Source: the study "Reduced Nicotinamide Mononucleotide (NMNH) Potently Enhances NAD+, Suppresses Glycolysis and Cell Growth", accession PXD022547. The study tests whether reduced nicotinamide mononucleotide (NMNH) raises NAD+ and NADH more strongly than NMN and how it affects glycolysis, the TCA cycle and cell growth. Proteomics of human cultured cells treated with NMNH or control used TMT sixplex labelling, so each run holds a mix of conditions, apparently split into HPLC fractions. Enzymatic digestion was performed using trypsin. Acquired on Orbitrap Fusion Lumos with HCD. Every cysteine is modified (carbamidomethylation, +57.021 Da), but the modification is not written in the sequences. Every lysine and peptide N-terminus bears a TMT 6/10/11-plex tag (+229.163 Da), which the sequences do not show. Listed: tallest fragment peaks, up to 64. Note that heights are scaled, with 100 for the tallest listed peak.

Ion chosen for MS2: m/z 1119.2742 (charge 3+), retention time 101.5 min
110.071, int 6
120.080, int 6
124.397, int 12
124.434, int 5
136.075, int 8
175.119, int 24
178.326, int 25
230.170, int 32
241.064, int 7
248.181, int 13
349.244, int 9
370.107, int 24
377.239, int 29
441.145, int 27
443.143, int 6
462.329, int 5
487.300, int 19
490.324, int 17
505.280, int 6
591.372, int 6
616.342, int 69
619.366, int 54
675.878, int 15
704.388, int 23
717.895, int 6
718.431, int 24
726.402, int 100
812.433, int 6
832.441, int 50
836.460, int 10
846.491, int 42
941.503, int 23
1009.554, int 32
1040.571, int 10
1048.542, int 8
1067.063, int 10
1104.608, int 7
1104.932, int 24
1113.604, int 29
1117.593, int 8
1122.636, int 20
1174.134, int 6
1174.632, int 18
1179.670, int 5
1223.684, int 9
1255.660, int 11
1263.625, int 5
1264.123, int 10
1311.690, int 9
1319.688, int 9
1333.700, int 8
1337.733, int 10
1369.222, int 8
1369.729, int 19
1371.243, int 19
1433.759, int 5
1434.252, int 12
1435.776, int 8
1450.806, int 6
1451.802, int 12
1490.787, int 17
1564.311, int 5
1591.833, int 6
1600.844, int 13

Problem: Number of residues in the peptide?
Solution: Number of residues: 28.

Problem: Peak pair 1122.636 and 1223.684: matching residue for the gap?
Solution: For a gap of 101.048, the match is threonine (T), with residue mass 101.048.

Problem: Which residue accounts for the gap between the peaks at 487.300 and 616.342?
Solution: Taking the difference yields 129.042, in agreement with glutamate (E), residue mass 129.043.

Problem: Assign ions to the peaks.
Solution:
  175.119 y1+
  487.300 y4+
  616.342 y5+
  941.503 y8+
  1040.571 y9+
  675.878 y12++
  1451.802 y13+
  726.402 y13++
  832.441 y15++
  1067.063 y20++
  1117.593 y21++
  1174.134 y22++
  1255.660 y23++
  1319.688 y24++
  1369.222 y25++
  1433.759 y26++
  377.239 b1+
  490.324 b2+
  619.366 b3+
  718.431 b4+
  846.491 b5+
  1009.554 b6+
  1122.636 b7+
  1223.684 b8+
  1337.733 b10+
  1450.806 b11+
  717.895 y13-NH3++
  349.244 a1+
  462.329 a2+
  591.372 a3+
  1113.604 precursor-NH3+++
  120.080 immonium F
  136.075 immonium Y
  230.170 intact tag
  1369.729 y25++ 13C
  1434.252 y26++ 13C

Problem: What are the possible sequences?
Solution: FLEVQYLTGGLIEPDTPGRVPLDEALQR (very high, 99%)